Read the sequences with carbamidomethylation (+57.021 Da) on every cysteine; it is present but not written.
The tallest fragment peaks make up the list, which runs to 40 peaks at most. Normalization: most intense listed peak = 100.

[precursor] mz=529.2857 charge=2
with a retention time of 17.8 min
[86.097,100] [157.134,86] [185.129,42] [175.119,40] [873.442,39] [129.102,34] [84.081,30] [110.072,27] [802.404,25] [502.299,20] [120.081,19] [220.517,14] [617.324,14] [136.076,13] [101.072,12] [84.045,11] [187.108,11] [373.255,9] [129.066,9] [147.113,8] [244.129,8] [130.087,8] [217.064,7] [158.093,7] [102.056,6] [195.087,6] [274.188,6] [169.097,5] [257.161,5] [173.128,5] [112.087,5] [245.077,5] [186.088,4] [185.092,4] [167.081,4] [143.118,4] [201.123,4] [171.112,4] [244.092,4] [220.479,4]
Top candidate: ALAGQDEVVR, 99%
PTMs: none
Error: +0.4 ppm
Observed mass: 1056.557 Da
Termini: one end was not made by the enzyme
Order not fixed by the main ion series: A1-L2, G4-Q5
Identified fragments: y1 175.119, y2 274.188, y3 373.255, y4 502.299, y5 617.324, y7 802.404, y8 873.442, b2 185.129, y1-NH3 158.093, y2-NH3 257.161, a2 157.134, int AG 129.066, int GQ 186.088, int QD 244.092, int DE 245.077, immonium E-H2O 84.045, immonium L/I 86.097, immonium Q 101.072, immonium E 102.056, immonium R-NH3 112.087

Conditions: Peptides were produced with trypsin as the protease. Acquisition: HCD on Q Exactive HF.